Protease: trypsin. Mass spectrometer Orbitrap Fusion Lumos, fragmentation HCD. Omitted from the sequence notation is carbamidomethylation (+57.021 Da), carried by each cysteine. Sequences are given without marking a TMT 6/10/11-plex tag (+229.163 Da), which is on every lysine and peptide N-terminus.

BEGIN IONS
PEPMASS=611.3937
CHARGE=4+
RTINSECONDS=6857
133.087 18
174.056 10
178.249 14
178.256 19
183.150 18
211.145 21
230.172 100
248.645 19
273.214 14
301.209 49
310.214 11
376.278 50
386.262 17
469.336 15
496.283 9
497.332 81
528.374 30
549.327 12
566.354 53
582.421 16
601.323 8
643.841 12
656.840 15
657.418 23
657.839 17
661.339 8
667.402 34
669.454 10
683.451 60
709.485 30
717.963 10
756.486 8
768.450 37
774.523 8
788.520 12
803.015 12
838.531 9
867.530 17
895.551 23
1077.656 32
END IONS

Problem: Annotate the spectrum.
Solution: 183.150: internal-PL-CO, 211.145: internal-PL, 230.172: tag ion, 273.214: a1, 301.209: b1, 310.214: internal-PVL, 376.278: y1, 469.336: a3, 497.332: b3, 528.374: internal-GIK, 549.327: y2-NH3, 566.354: y2, 657.418: internal-EGIK, 667.402: y3, 683.451: b9 2+, 709.485: b5, 717.963: y8 2+, 768.450: y4, 788.520: b11 2+, 803.015: y10 2+, 838.531: b6, 895.551: b7, 1077.656: y7

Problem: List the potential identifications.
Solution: APVLVEGIKPLVTTW(kyn)K - 0.90

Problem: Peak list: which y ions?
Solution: y1, y2, y3, y4, y7, y8 and y10.